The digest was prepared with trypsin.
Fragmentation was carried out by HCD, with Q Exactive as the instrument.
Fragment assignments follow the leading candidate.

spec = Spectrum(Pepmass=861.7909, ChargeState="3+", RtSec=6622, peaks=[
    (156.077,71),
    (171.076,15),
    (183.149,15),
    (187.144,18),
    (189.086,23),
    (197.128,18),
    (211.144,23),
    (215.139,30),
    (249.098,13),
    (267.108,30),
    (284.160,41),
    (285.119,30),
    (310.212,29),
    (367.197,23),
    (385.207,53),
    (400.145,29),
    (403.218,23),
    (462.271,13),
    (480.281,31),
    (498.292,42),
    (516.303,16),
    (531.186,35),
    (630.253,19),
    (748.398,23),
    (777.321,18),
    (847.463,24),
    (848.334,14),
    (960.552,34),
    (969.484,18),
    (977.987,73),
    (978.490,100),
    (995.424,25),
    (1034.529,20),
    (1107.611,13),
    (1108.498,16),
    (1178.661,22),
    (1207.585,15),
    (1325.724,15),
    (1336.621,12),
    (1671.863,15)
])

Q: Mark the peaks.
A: y1 at 156.077 | y2 at 285.119 | y3 at 400.145 | y4 at 531.186 | y5 at 630.253 | y6 at 777.321 | y8 at 995.424 | y10 at 1207.585 | y11 at 1336.621 | y17++ at 977.987 | y18++ at 1034.529 | b2 at 189.086 | b4 at 403.218 | b5 at 516.303 | y2-H2O at 267.108 | b2-H2O at 171.076 | b3-H2O at 284.160 | b4-H2O at 385.207 | b5-H2O at 498.292 | internal-IP-CO at 183.149 | internal-TL-CO at 187.144 | internal-TL-H2O at 197.128 | internal-IP at 211.144 | internal-TL at 215.139 | y17++ isotope at 978.490

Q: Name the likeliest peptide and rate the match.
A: STLTLIPLLGTHEVIFAFVMDEH
Reliability: firm, 99%